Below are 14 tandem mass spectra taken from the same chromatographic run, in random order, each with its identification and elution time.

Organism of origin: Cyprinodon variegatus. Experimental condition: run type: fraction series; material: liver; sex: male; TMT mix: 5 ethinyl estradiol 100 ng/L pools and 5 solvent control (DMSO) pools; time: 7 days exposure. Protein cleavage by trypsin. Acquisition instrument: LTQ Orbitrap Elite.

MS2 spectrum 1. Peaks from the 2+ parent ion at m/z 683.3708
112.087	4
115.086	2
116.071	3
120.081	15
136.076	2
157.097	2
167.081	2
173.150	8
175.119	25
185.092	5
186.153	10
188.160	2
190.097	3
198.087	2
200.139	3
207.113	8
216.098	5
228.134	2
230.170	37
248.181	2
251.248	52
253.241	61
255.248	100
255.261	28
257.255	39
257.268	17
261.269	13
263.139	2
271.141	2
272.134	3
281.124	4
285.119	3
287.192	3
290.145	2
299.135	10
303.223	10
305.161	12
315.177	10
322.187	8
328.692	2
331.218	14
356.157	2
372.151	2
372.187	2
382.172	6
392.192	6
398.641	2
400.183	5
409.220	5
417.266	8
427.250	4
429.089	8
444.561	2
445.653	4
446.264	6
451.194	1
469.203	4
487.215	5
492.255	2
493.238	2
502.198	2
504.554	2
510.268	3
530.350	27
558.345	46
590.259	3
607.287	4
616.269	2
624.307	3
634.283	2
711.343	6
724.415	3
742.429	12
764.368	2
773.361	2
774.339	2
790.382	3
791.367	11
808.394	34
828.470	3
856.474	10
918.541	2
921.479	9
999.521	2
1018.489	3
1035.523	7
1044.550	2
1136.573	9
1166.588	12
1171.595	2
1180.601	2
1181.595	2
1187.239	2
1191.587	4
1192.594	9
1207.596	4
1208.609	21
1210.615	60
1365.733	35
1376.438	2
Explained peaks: 558.345 -> b(3)+; 230.170 -> whole tag; 1365.733 -> precursor+; 808.394 -> y(7)+; 530.350 -> a(3)+; 175.119 -> y(1)+; 120.081 -> immonium F; 331.218 -> b(1)+; 305.161 -> y(2)-NH3+; 742.429 -> b(5)+; 791.367 -> y(7)-NH3+; 303.223 -> a(1)+; 856.474 -> b(6)+; 299.135 -> PSN internal; 921.479 -> y(8)+; 417.266 -> a(2)+; 322.187 -> y(2)+; 1035.523 -> y(9)+; 392.192 -> y(3)-NH3+; 711.343 -> y(6)+; 409.220 -> y(3)+; 400.183 -> PSNT internal; 487.215 -> PSNTS internal; 607.287 -> y(5)-NH3+; 281.124 -> PSN-H2O internal; 427.250 -> b(2)-H2O+; 112.087 -> immonium R-NH3; 510.268 -> y(4)+; 790.382 -> y(7)-H2O+; 624.307 -> y(5)+; 724.415 -> b(5)-H2O+; 1018.489 -> y(9)-NH3+; 493.238 -> y(4)-NH3+; 492.255 -> y(4)-H2O+; 1044.550 -> b(8)+; 634.283 -> PSNTSF internal
Candidate: (tmt)-TNLPSNTSFR
Certainty: 0.99
Could also be: none found
Recorded at 77.3 min

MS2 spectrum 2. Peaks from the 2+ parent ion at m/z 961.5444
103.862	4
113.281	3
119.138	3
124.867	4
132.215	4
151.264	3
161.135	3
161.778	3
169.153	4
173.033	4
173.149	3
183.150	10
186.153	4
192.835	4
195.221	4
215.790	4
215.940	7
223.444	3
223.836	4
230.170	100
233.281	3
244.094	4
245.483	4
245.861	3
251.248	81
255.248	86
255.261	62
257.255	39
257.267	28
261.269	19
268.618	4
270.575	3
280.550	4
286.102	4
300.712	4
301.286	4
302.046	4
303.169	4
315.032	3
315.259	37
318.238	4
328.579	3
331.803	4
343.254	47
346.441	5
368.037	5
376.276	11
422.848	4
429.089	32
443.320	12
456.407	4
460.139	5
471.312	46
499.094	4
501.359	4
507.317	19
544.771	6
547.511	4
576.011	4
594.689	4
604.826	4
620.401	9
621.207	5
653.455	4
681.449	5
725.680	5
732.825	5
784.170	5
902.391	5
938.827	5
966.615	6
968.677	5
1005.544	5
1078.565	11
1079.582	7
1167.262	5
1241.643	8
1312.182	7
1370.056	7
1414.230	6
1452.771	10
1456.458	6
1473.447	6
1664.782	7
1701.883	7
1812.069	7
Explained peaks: 230.170 -> whole tag; 343.254 -> b(1)+; 471.312 -> b(2)+; 315.259 -> a(1)+; 507.317 -> y(2)+; 443.320 -> a(2)+; 376.276 -> y(1)+; 620.401 -> y(3)+; 1241.643 -> y(9)+; 681.449 -> b(4)+; 653.455 -> a(4)+
Candidate: (tmt)-IQPIYGGTNEIMK(tmt)
Certainty: 0.99
Could also be: none found
Recorded at 122.8 min

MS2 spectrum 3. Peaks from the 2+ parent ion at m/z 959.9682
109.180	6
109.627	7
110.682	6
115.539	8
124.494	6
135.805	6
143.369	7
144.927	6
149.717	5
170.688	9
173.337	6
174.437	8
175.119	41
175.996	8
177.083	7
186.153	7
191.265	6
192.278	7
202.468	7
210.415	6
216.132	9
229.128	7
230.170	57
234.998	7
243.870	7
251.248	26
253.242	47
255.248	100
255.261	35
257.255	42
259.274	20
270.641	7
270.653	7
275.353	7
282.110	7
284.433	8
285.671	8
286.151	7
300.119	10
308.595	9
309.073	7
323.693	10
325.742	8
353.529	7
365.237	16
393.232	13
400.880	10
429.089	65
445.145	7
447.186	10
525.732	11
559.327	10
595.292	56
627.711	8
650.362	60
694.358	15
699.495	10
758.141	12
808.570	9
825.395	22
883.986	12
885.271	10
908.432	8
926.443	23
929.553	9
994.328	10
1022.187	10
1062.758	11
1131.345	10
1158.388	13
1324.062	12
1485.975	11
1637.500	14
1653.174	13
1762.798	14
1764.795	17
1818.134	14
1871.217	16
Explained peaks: 650.362 -> y(5)+; 230.170 -> whole tag; 595.292 -> b(3)+; 175.119 -> y(1)+; 926.443 -> b(6)+; 825.395 -> b(5)+; 365.237 -> a(1)+; 694.358 -> b(4)+; 393.232 -> b(1)+; 447.186 -> DVMT internal; 300.119 -> PDS internal; 908.432 -> b(6)-H2O+; 286.151 -> y(2)-NH3+; 282.110 -> PDS-H2O internal
Candidate: (tmt)-YSDVMTMPDSFIQR
Certainty: 0.99
Could also be: none found
Recorded at 145.1 min

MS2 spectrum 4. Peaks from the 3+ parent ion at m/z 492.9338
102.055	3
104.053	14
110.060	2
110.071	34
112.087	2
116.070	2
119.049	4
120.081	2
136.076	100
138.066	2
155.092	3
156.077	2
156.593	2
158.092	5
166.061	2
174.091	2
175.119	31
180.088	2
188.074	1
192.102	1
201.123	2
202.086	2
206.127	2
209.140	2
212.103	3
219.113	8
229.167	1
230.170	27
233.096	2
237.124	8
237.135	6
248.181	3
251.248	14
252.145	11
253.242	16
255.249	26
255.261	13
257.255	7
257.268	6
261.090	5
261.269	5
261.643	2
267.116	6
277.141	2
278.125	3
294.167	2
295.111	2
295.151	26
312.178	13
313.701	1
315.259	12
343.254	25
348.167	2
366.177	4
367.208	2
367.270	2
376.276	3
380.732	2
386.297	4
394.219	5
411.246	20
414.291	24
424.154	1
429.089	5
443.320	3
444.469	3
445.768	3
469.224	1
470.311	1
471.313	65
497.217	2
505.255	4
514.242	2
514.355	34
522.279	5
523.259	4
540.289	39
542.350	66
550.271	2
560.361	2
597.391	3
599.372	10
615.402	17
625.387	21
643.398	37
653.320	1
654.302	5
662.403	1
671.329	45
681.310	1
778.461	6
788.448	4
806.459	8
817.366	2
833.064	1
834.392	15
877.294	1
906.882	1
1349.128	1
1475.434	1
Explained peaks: 136.076 -> immonium Y; 542.350 -> b(4)+; 471.313 -> b(3)+; 671.329 -> y(5)+; 540.289 -> y(4)+; 643.398 -> b(5)+; 514.355 -> a(4)+; 110.071 -> immonium H; 175.119 -> y(1)+; 230.170 -> whole tag; 295.151 -> y(2)-NH3+; 343.254 -> b(1)+; 414.291 -> b(2)+; 625.387 -> b(5)-H2O+; 411.246 -> y(3)+; 615.402 -> a(5)+; 834.392 -> y(6)+; 104.053 -> immonium M; 312.178 -> y(2)+; 315.259 -> a(1)+; 806.459 -> b(6)+; 778.461 -> a(6)+; 237.135 -> VH internal; 267.116 -> YM-CO internal; 261.090 -> ME internal; 158.092 -> y(1)-NH3+; 394.219 -> y(3)-NH3+; 654.302 -> y(5)-NH3+; 522.279 -> y(4)-H2O+; 523.259 -> y(4)-NH3+; 366.177 -> EVH internal; 386.297 -> a(2)+; 788.448 -> b(6)-H2O+; 443.320 -> a(3)+; 102.055 -> immonium E; 112.087 -> immonium R-NH3; 209.140 -> VH-CO internal; 156.593 -> y(2)++; 497.217 -> MEVH internal; 295.111 -> YM internal; 233.096 -> ME-CO internal; 294.167 -> y(2)-H2O+; 261.643 -> y(4)-H2O++; 817.366 -> y(6)-NH3+; 348.167 -> EVH-H2O internal; 206.127 -> y(3)++; 424.154 -> YME internal; 653.320 -> y(5)-H2O+
Candidate: (tmt)-LAGATYMEVHR
Certainty: 0.99
Could also be: none found
Recorded at 80.6 min

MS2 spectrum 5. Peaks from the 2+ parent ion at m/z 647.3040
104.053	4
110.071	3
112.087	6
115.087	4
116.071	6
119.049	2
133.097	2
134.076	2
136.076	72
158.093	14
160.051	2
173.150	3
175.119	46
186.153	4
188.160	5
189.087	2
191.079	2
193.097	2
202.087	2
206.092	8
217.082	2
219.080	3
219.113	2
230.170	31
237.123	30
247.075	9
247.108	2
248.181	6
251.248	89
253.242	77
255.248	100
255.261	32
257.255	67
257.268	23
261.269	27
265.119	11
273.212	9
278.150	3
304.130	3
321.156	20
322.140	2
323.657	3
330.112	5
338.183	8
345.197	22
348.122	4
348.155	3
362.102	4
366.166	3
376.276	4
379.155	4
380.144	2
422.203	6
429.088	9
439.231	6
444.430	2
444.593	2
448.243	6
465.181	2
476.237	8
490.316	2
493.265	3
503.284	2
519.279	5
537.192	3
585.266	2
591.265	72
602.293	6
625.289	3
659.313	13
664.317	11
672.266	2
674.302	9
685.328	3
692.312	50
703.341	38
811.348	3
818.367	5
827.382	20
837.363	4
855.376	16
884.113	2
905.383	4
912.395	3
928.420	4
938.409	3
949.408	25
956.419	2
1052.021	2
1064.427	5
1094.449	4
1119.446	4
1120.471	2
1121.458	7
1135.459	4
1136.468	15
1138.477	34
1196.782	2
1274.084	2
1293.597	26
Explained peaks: 136.076 -> immonium Y; 591.265 -> b(3)+; 692.312 -> b(4)+; 175.119 -> y(1)+; 703.341 -> y(5)+; 230.170 -> whole tag; 1293.597 -> precursor+; 949.408 -> y(7)+; 345.197 -> b(1)+; 827.382 -> a(5)+; 321.156 -> y(2)-NH3+; 855.376 -> b(5)+; 158.093 -> y(1)-NH3+; 664.317 -> a(4)+; 674.302 -> b(4)-H2O+; 476.237 -> b(2)+; 338.183 -> y(2)+; 448.243 -> a(2)+; 112.087 -> immonium R-NH3; 422.203 -> y(3)-NH3+; 602.293 -> y(4)+; 439.231 -> y(3)+; 818.367 -> y(6)+; 330.112 -> MDT-H2O internal; 104.053 -> immonium M; 348.122 -> MDT internal; 837.363 -> b(5)-H2O+; 685.328 -> y(5)-H2O+; 938.409 -> b(6)-H2O+; 366.166 -> TYT internal; 348.155 -> TYT-H2O internal; 585.266 -> y(4)-NH3+; 956.419 -> b(6)+; 380.144 -> DTY internal
Candidate: (tmt)-DMDTYTYR
Certainty: 0.99
Could also be: none found
Recorded at 77.9 min

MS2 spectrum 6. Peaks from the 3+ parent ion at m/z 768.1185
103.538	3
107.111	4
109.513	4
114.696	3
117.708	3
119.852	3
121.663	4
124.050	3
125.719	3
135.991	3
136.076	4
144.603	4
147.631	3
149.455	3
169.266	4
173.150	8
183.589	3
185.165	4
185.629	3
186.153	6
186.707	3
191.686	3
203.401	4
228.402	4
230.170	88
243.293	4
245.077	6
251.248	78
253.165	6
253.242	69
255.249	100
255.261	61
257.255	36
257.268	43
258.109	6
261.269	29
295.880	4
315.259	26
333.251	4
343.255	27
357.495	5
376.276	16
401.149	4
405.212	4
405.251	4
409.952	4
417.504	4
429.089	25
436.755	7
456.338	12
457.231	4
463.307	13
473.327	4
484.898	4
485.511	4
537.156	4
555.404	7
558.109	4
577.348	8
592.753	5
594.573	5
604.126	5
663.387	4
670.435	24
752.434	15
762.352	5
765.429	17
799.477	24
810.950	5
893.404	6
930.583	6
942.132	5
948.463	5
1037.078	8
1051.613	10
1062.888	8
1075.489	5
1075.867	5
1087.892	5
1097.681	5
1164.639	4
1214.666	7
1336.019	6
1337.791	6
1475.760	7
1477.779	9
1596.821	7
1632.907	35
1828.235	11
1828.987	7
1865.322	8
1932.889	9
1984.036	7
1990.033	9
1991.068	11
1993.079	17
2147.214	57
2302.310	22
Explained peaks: 230.170 -> whole tag; 1632.907 -> y(12)+; 343.255 -> b(1)+; 315.259 -> a(1)+; 799.477 -> b(5)+; 670.435 -> b(4)+; 765.429 -> y(5)+; 376.276 -> y(1)+; 752.434 -> y(11)++; 463.307 -> y(2)+; 456.338 -> b(2)+; 577.348 -> y(3)+; 555.404 -> b(3)+; 1828.987 -> y(14)-H2O+; 663.387 -> b(9)++
Candidate: (tmt)-IIVDELRQEVISTNSK(tmt)
Certainty: 0.99
Could also be: none found
Recorded at 141.0 min

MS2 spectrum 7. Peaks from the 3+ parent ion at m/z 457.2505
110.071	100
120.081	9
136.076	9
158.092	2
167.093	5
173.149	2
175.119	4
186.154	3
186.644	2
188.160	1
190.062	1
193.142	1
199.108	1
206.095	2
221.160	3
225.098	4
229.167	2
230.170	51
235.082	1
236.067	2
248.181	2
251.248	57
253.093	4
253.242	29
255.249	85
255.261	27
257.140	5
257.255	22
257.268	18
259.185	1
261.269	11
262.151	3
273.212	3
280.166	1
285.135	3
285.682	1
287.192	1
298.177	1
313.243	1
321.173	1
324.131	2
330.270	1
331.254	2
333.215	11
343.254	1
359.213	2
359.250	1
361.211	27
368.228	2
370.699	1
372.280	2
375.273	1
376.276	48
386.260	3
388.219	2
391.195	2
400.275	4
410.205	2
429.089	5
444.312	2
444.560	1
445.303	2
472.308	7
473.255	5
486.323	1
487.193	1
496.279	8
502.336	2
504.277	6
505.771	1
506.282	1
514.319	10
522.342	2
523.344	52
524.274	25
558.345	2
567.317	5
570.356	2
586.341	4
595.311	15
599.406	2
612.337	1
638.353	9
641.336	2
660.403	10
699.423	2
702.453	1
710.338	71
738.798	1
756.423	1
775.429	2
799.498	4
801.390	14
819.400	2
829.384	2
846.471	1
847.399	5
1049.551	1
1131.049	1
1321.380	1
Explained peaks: 110.071 -> immonium H; 710.338 -> b(4)+; 523.344 -> y(2)+; 230.170 -> whole tag; 376.276 -> y(1)+; 361.211 -> b(1)+; 524.274 -> b(2)+; 595.311 -> b(3)+; 333.215 -> a(1)+; 660.403 -> y(3)+; 136.076 -> immonium Y; 120.081 -> immonium F; 496.279 -> a(2)+; 257.140 -> HF-CO internal; 567.317 -> a(3)+; 847.399 -> b(5)+; 253.093 -> DH internal; 225.098 -> DH-CO internal; 285.135 -> HF internal; 775.429 -> y(4)+; 829.384 -> b(5)-H2O+; 819.400 -> a(5)+; 324.131 -> ADH internal; 388.219 -> y(4)++; 359.250 -> y(1)-NH3+; 487.193 -> YADH internal; 846.471 -> y(5)+
Candidate: (tmt)-MYADHFK(tmt)
Certainty: 0.99
Could also be: none found
Recorded at 76.6 min

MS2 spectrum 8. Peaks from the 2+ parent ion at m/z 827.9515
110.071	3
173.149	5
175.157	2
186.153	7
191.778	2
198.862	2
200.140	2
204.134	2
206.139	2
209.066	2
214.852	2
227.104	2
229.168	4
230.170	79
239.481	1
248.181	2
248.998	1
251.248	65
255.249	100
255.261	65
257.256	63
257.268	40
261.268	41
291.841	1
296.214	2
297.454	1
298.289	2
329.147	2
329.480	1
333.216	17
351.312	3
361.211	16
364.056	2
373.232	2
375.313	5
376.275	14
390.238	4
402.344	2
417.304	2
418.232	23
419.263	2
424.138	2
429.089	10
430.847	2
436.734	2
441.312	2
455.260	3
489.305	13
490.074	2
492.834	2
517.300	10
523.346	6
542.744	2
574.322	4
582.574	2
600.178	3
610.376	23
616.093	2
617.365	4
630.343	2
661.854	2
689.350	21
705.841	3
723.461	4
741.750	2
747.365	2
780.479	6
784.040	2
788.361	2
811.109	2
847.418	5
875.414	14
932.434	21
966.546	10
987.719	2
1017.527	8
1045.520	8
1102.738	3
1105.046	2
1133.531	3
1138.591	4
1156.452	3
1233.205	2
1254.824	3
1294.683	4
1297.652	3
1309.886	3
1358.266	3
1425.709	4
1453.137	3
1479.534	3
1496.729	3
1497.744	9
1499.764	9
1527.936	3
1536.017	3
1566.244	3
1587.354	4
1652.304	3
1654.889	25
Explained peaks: 230.170 -> whole tag; 1654.889 -> precursor+; 610.376 -> y(3)+; 418.232 -> b(2)+; 689.350 -> b(5)+; 932.434 -> b(8)+; 333.216 -> a(1)+; 361.211 -> b(1)+; 376.275 -> y(1)+; 875.414 -> b(7)+; 489.305 -> a(3)+; 517.300 -> b(3)+; 966.546 -> y(7)+; 1017.527 -> a(9)+; 1045.520 -> b(9)+; 780.479 -> y(5)+; 523.346 -> y(2)+; 847.418 -> a(7)+; 1138.591 -> y(9)+; 574.322 -> b(4)+; 723.461 -> y(4)+; 390.238 -> a(2)+; 1294.683 -> y(11)+; 329.147 -> GVGD internal
Candidate: (tmt)-MGVGDGEGISFK(tmt)
Certainty: 0.99
Could also be: none found
Recorded at 119.5 min

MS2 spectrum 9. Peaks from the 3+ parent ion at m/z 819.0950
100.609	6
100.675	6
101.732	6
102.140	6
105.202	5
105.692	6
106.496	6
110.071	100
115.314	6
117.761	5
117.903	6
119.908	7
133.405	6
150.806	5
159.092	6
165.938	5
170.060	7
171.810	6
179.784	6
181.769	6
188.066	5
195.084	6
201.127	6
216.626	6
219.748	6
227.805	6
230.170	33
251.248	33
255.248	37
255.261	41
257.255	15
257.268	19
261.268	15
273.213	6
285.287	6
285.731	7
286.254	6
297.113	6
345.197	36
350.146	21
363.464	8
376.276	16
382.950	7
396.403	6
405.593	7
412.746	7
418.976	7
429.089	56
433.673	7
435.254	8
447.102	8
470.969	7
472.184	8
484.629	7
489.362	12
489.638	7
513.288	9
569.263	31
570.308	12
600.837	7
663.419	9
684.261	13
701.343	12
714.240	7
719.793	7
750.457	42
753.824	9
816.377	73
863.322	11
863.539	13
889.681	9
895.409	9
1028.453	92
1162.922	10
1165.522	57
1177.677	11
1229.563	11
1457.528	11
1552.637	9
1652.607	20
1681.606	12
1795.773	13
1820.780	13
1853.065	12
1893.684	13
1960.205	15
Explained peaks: 110.071 -> immonium H; 1028.453 -> b(8)+; 816.377 -> b(6)+; 1165.522 -> b(9)+; 750.457 -> y(5)+; 345.197 -> b(1)+; 230.170 -> whole tag; 350.146 -> PDH internal; 376.276 -> y(1)+; 863.539 -> y(6)+; 489.362 -> y(2)+; 570.308 -> b(4)+; 701.343 -> b(5)+; 1177.677 -> y(8)+; 663.419 -> y(4)+; 895.409 -> b(7)-H2O+; 513.288 -> b(3)+; 472.184 -> PAGMD internal; 159.092 -> immonium W
Candidate: (tmt)-DPAGMDPDHIWQLSSSLK(tmt)
Certainty: 0.99
Could also be: none found
Recorded at 151.1 min

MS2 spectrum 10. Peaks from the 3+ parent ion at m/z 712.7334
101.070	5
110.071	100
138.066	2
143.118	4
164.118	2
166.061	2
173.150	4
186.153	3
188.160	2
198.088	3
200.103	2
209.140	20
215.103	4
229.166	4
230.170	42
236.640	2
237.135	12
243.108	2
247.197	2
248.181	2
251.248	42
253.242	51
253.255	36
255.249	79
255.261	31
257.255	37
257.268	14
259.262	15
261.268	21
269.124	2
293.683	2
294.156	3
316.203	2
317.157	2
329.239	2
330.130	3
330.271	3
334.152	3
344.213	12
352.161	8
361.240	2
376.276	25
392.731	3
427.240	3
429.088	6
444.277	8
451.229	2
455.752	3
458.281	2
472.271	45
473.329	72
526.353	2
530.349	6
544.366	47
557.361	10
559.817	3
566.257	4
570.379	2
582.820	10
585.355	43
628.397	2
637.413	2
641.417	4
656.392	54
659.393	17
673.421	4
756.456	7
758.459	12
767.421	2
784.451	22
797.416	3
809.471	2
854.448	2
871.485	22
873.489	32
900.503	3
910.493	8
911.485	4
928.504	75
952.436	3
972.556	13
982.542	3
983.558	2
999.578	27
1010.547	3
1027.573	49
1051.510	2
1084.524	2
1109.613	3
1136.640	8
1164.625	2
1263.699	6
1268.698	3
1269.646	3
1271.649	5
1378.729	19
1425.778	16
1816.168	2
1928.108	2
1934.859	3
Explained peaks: 110.071 -> immonium H; 928.504 -> b(7)+; 473.329 -> y(2)+; 656.392 -> b(4)+; 1027.573 -> b(8)+; 544.366 -> y(3)+; 472.271 -> b(2)+; 585.355 -> b(3)+; 230.170 -> whole tag; 873.489 -> y(6)+; 999.578 -> a(8)+; 376.276 -> y(1)+; 784.451 -> b(5)+; 871.485 -> b(6)+; 209.140 -> VH-CO internal; 1378.729 -> b(11)+; 659.393 -> y(4)+; 972.556 -> y(7)+; 344.213 -> b(1)+; 237.135 -> VH internal; 758.459 -> y(5)+; 557.361 -> a(3)+; 582.820 -> b(9)++; 1136.640 -> a(9)+; 444.277 -> a(2)+; 352.161 -> HVD internal; 910.493 -> b(7)-H2O+; 756.456 -> a(5)+; 1263.699 -> b(10)+; 101.070 -> immonium Q; 911.485 -> b(7)-NH3+; 215.103 -> VD internal; 1109.613 -> y(8)+; 294.156 -> GVH internal; 330.130 -> DVD internal; 1010.547 -> b(8)-NH3+; 854.448 -> b(6)-NH3+; 451.229 -> VHVD internal; 628.397 -> a(4)+; 526.353 -> y(3)-H2O+; 1164.625 -> b(9)+; 200.103 -> AQ internal; 767.421 -> b(5)-NH3+
Candidate: (tmt)-NQIAQSGVHVDVDAPK(tmt)
Certainty: 0.99
Could also be: none found
Recorded at 85.7 min

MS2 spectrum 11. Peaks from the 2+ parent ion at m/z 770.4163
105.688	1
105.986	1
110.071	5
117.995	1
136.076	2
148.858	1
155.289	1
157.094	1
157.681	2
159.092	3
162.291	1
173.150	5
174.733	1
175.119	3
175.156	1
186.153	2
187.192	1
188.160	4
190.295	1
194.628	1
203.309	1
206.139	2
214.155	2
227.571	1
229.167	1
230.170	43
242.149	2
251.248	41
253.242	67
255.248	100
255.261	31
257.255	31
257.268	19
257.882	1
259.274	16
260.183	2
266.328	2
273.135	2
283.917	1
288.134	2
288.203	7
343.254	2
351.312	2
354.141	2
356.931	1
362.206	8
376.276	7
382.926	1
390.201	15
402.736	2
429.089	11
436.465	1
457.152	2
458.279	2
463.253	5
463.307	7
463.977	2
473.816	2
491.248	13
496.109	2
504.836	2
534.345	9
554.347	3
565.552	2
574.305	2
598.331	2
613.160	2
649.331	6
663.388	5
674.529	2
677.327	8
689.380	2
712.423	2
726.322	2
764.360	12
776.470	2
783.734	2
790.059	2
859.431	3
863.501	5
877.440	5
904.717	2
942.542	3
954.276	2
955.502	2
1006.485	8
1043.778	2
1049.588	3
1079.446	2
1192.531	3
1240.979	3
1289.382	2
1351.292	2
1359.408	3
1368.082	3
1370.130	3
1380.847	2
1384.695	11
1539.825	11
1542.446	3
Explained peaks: 230.170 -> whole tag; 390.201 -> b(1)+; 491.248 -> b(2)+; 764.360 -> b(4)+; 1539.825 -> precursor+; 534.345 -> y(3)+; 362.206 -> a(1)+; 677.327 -> b(3)+; 1006.485 -> b(6)+; 463.307 -> y(2)+; 376.276 -> y(1)+; 649.331 -> a(3)+; 463.253 -> a(2)+; 863.501 -> y(6)+; 663.388 -> y(4)+; 877.440 -> b(5)+; 1049.588 -> y(7)+; 859.431 -> b(5)-H2O+; 159.092 -> immonium W; 776.470 -> y(5)+
Candidate: (tmt)-C(cam)TWSLEASK(tmt)
Certainty: 0.99
Could also be: none found
Recorded at 102.6 min

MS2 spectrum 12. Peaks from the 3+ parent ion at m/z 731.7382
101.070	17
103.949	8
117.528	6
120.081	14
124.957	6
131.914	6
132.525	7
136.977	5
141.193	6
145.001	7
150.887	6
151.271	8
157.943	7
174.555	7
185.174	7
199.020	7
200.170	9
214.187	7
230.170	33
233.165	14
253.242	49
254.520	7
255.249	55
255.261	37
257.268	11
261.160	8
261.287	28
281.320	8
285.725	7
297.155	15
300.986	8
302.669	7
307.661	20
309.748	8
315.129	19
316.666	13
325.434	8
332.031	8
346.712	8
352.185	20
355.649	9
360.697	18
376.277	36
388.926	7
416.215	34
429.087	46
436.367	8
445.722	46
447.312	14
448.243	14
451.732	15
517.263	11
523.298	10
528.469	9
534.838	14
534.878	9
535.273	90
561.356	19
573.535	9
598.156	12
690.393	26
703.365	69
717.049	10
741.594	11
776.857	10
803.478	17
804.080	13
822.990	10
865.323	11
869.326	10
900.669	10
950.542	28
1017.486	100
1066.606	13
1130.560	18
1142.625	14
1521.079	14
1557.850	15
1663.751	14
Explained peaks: 1017.486 -> b(8)+; 535.273 -> b(3)+; 703.365 -> b(5)+; 376.277 -> y(1)+; 230.170 -> whole tag; 950.542 -> y(6)+; 690.393 -> y(4)+; 561.356 -> y(3)+; 315.129 -> QAD internal; 1130.560 -> b(9)+; 101.070 -> immonium Q; 803.478 -> y(5)+; 297.155 -> PAQ internal; 447.312 -> y(2)+; 448.243 -> b(2)+; 120.081 -> immonium F; 517.263 -> b(3)-H2O+
Candidate: (tmt)-SMSPAQADLLFLENAK(tmt)
Certainty: 0.99
Could also be: none found
Recorded at 159.7 min

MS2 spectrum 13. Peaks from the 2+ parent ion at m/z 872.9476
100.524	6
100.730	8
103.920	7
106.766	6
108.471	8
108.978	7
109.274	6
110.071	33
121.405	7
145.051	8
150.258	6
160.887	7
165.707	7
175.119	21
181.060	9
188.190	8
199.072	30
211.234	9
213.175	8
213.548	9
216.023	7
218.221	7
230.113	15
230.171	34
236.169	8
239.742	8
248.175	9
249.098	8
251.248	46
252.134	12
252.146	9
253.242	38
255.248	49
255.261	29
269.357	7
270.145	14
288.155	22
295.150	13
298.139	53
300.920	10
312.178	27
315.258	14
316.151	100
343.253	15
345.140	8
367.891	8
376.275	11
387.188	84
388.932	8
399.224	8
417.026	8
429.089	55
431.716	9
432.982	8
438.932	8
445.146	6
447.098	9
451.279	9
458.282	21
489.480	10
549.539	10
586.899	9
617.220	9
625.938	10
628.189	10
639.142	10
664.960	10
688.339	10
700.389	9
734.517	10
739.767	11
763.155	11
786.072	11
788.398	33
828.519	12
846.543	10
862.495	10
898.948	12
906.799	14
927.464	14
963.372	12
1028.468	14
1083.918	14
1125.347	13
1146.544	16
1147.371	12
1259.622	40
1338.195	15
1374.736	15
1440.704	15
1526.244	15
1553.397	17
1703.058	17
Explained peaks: 316.151 -> b(3)+; 387.188 -> b(4)+; 298.139 -> b(3)-H2O+; 1259.622 -> y(10)+; 788.398 -> y(6)+; 110.071 -> immonium H; 199.072 -> b(2)-H2O+; 312.178 -> y(2)+; 288.155 -> a(3)+; 175.119 -> y(1)+; 1146.544 -> y(9)+; 1028.468 -> y(8)-NH3+; 295.150 -> y(2)-NH3+; 700.389 -> b(7)+; 345.140 -> QES internal
Candidate: (ac)-SSVAVLTQESFIEHR
Certainty: 0.99
Could also be: none found
Recorded at 131.4 min

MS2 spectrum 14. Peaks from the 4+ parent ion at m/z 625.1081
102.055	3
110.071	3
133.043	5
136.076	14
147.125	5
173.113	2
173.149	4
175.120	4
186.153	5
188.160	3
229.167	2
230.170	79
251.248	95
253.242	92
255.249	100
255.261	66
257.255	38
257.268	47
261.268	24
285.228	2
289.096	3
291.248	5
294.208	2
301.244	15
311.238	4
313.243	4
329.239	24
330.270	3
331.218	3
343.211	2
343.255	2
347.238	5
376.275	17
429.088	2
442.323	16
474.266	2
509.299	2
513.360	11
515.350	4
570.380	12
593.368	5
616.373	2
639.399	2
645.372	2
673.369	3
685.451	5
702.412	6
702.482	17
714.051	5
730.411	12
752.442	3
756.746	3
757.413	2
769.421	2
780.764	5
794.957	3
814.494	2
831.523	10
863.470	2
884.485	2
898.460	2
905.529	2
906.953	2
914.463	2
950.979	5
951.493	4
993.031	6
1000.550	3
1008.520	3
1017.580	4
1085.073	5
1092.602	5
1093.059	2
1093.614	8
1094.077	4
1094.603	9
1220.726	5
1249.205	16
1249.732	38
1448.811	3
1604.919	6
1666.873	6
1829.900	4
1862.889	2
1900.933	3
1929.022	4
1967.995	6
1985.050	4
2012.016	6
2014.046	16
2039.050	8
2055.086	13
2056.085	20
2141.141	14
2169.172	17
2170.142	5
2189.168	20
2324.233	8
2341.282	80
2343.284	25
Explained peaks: 230.170 -> whole tag; 329.239 -> b(1)+; 2056.085 -> y(14)+; 376.275 -> y(1)+; 702.482 -> y(4)+; 2169.172 -> y(15)+; 442.323 -> b(2)+; 1249.205 -> precursor++; 301.244 -> a(1)+; 136.076 -> immonium Y; 730.411 -> b(5)+; 570.380 -> b(4)+; 513.360 -> b(3)+; 831.523 -> y(5)+; 2039.050 -> y(14)-NH3+; 1666.873 -> b(11)+; 702.412 -> a(5)+; 993.031 -> y(13)++; 133.043 -> immonium C(cam); 685.451 -> y(4)-NH3+; 1985.050 -> y(13)+; 1017.580 -> y(7)+; 515.350 -> y(2)-NH3+; 673.369 -> EK(tmt)GE internal; 289.096 -> AGC(cam) internal; 102.055 -> immonium E; 752.442 -> y(9)++; 814.494 -> y(5)-NH3+; 509.299 -> y(7)++; 769.421 -> b(10)++; 898.460 -> b(12)++; 645.372 -> TEK(tmt)G internal
Candidate: (tmt)-VIAGC(cam)YTEK(tmt)GEEGLRK(tmt)
Certainty: 0.99
Could also be: none found
Recorded at 88.3 min